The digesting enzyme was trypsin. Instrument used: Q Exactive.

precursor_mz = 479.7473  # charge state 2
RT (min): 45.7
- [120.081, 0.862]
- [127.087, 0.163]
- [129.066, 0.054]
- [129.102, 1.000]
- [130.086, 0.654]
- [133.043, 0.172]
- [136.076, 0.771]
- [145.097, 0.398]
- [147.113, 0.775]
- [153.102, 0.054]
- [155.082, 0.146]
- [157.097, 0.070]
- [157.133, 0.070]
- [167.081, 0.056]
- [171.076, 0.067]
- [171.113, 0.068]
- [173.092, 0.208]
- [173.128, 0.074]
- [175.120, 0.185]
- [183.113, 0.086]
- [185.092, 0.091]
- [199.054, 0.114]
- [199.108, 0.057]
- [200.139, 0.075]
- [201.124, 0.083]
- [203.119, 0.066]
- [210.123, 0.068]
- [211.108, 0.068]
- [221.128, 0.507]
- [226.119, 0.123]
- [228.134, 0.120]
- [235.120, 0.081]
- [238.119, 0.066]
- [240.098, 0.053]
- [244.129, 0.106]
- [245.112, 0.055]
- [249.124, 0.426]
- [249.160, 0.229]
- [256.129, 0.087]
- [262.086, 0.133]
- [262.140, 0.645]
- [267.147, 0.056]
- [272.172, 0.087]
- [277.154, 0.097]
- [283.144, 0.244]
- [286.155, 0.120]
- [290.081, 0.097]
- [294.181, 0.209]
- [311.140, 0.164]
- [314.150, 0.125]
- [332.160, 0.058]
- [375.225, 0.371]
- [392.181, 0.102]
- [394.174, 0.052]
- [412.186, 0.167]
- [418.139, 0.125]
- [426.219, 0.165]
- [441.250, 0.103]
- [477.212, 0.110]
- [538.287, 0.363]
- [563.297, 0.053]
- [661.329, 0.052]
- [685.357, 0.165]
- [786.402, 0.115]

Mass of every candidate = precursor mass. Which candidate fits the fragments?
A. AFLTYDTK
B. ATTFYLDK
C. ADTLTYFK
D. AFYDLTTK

Option B, ATTFYLDK. Matched b and y ions stand at 2 for A, 7 for B, 2 for C and 1 for D.

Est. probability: 99%
Matched peaks: 120.081 = imm. F, 129.102 = y1-H2O, 130.086 = y1-NH3, 136.076 = imm. Y, 145.097 = a2, 147.113 = y1, 155.082 = b2-H2O, 173.092 = b2, 221.128 = internal TF-CO, 244.129 = y2-H2O, 245.112 = y2-NH3, 249.124 = internal TF, 249.160 = internal YL-CO, 256.129 = b3-H2O, 262.140 = y2, 277.154 = internal YL, 283.144 = internal FY-CO, 311.140 = internal FY, 375.225 = y3, 392.181 = internal YLD, 394.174 = internal TFY-H2O, 412.186 = internal TFY, 538.287 = y4, 685.357 = y5, 786.402 = y6